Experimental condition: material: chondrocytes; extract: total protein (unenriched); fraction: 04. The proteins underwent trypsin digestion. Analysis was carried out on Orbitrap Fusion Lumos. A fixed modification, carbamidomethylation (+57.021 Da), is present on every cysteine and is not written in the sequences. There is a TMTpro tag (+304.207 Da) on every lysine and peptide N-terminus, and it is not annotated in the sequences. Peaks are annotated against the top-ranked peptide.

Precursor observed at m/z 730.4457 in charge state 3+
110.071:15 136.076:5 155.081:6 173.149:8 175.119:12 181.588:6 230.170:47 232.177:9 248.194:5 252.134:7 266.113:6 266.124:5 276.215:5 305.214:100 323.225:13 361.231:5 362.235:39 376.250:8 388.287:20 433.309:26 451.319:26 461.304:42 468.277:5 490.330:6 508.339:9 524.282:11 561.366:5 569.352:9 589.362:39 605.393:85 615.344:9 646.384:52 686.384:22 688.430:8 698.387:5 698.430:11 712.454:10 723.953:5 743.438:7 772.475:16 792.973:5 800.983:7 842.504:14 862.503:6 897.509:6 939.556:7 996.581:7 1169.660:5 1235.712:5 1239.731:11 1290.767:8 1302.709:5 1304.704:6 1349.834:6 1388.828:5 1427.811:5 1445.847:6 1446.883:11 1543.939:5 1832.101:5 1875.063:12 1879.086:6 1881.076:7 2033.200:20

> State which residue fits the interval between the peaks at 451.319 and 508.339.
gap=57.020; residue=glycine (G); residue mass=57.021

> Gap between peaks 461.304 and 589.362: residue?
Delta = 128.058; match: glutamine (Q) (residue mass 128.059).

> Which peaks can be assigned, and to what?
155.081 (GP internal), 252.134 (GPP internal), 305.214 (intact tag), 362.235 (b1), 433.309 (a2), 451.319 (y1), 461.304 (b2), 490.330 (y2-H2O), 508.339 (y2), 561.366 (a3), 589.362 (b3), 605.393 (y3), 646.384 (b4), 688.430 (PTGK internal), 723.953 (y9^2), 743.438 (b5), 772.475 (y10^2), 792.973 (b11^2), 800.983 (y11^2), 842.504 (PGPTGK internal), 897.509 (b7), 1349.834 (y8), 1446.883 (y9), 1543.939 (y10)

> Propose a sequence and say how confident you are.
1. GVQGPPGPTGKPGK - firm